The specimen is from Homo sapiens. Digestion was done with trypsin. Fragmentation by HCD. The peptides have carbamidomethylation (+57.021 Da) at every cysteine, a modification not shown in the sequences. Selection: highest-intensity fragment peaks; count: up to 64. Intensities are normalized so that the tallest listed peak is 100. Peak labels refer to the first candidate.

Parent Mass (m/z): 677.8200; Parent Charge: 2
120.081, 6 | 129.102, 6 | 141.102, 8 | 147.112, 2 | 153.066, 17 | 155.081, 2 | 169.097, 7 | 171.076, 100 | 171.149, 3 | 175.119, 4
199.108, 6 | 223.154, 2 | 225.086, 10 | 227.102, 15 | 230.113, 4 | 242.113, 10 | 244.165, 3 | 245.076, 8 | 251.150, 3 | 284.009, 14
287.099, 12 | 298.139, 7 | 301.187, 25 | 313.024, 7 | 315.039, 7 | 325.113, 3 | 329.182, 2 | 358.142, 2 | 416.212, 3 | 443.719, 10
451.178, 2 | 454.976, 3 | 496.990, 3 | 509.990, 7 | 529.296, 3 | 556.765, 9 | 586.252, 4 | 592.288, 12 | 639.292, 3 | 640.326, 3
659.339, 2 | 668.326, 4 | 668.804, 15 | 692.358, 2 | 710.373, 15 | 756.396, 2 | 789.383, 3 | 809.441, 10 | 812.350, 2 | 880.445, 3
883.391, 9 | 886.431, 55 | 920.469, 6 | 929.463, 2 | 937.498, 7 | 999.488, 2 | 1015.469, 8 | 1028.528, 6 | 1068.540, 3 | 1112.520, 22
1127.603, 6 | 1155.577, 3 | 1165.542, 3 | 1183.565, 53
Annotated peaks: y1 at 147.112, y2 at 244.165, y3 at 301.187, y4 at 416.212, y5 at 529.296, y7 at 789.383, y8 at 886.431, y8(2+) at 443.719, y9 at 1015.469, y10 at 1112.520, y10(2+) at 556.765, y11 at 1183.565, y11(2+) at 592.288, y1-H2O at 129.102, y6-H2O at 640.326, y11-H2O at 1165.542, b2-H2O at 225.086, b4-H2O at 451.178, prec-H2O(2+) at 668.804, internal APE at 298.139, internal EPM at 358.142, internal PMELD at 586.252
Putative peptide: [+42.0106]-EAPEPMELDGPK
Confidence: strong, 90%
Next best: none
PTMs: acetylation on the N-terminus; Molecular formula: C58H91N13O22S; Monoisotopic mass: 1353.6122 Da; Error: +9.7 ppm; Bond coverage: 10 of 11; Neutral mass: 1353.625 Da; Residues whose order the peaks leave open: M6-E7